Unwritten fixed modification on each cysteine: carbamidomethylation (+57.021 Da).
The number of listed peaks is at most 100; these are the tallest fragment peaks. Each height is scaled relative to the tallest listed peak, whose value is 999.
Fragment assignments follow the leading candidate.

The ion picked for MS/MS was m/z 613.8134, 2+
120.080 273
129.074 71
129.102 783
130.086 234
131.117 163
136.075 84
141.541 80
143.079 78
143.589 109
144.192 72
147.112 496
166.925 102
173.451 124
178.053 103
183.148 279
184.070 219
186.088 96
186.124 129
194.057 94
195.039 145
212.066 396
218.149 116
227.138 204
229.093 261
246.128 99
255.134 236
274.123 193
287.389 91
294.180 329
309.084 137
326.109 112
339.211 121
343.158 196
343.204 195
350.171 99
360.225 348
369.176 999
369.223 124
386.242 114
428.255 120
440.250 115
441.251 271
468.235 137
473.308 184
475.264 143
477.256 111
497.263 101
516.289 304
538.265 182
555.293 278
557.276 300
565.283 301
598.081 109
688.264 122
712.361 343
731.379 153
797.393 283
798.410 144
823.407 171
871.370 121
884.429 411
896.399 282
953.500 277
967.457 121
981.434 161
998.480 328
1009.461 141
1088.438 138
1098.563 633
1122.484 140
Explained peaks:
147.11	y1
218.15	y2
712.36	y6
953.50	y8
477.26	y8²⁺
557.28	y9²⁺
274.12	b2
896.40	b7
1009.46	b8
129.10	y1-H2O
130.09	y1-NH3
428.26	y4-H2O
823.41	y7-NH3
497.26	b4-H2O
246.13	a2
Candidate: LCLQHEDLAK (prob. 0.99)
Elemental formula: C52H87N15O17S
Precursor error: -0.2 ppm
Protein's organism: Homo sapiens
Neutral mass: 1225.612 Da
Residues whose order the peaks leave open: L3-Q4, H5-D7
Probably co-isolated: NNNSNQNFFK (2+, m/z 613.78): b2 229.09, y2 294.18, y3 441.25, y4 555.29, y6 797.39, y7 884.43

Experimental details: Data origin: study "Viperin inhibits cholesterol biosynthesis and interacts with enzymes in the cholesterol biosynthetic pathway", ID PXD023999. Sample species: Homo sapiens. Sample conditions: strain: HEK293T; material: cells; genotype: 3x-FLAG empty vector; treatment: anti-FLAG pull-down; extract: anti-FLAG immunoprecipitation. Enzyme: trypsin. The mass spectrometer used was Orbitrap Fusion, with HCD as the fragmentation method.